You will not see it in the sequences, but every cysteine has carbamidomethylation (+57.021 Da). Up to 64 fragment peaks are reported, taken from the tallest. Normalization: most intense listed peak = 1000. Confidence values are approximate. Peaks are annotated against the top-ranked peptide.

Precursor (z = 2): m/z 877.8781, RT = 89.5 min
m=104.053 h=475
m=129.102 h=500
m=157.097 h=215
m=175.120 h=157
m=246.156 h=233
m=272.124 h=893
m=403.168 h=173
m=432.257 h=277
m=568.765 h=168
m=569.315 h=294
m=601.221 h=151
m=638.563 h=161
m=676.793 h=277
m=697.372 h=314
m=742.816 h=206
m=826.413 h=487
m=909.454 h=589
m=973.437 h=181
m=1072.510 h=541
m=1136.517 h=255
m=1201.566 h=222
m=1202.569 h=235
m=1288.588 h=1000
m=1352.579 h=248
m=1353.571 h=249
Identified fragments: 175.120 y1 +R; 246.156 y2 +A; 432.257 y4 +SV; 569.315 y5 +H; 697.372 y6 +Q; 826.413 y7 +E; 973.437 y8 +M(ox); 1136.517 y9 +Y; 568.765 y9^2; 1352.579 y11 +SE; 676.793 y11^2; 157.097 b1 +(carb)-I; 272.124 b2 +D; 403.168 b3 +M; 909.454 y8-64; 1072.510 y9-64; 1201.566 y10-64; 1288.588 y11-64; 601.221 b5-18; 129.102 a1; 104.053 M immonium; 1202.569 y10-64 M+1; 1353.571 y11 M+1
Candidates:
- (carb)-IDMSEYM(ox)EQHSVAR | strong, 90%
Molecular formula: C71H111N21O27S2
Precursor mass error: +1.0 ppm
Explained intensity: 96%
Backbone bonds with an ion: 11 of 13
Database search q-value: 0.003

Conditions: Protease for the digest: trypsin. Recorded on Q Exactive.